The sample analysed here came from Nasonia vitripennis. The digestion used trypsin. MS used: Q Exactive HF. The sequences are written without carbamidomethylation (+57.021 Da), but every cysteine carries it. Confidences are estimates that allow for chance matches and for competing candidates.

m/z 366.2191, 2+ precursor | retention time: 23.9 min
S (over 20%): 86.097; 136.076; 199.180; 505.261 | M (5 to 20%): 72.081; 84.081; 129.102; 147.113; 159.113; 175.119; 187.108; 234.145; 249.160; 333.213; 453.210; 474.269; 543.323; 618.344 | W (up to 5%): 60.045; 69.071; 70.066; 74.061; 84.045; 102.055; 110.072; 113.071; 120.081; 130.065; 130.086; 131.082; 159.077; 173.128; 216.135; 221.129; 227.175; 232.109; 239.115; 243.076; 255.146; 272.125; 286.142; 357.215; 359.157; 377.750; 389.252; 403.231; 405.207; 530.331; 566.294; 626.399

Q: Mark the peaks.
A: 60.05 (Imm-S), 72.08 (Imm-V), 84.08 (Imm-K-NH3), 86.10 (Imm-L/I), 129.10 (y(1)-H2O), 130.09 (y(1)-NH3), 147.11 (y(1)), 159.11 (internal VS-CO), 187.11 (internal VS), 199.18 (a(2)), 216.14 (y(2)-H2O), 227.18 (b(2)), 234.15 (y(2)), 272.13 (internal GDV), 286.14 (internal LGD), 333.21 (y(3)), 357.22 (p-H2O++), 359.16 (internal GDVS), 505.26 (y(5)), 618.34 (y(6))

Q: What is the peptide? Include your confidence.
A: ILGDVSK
Assignment confidence: near certain, 99%

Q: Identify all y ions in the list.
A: y1, y2, y3, y5 and y6.

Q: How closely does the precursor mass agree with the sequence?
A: The theoretical value, m/z 366.2185, yields a relative error of +1.6 ppm.

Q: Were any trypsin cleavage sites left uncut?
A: Missed cleavages: none.

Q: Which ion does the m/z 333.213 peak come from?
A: m/z 333.213 is due to y(3), that is, the last 3 residues (VSK), charge 1+.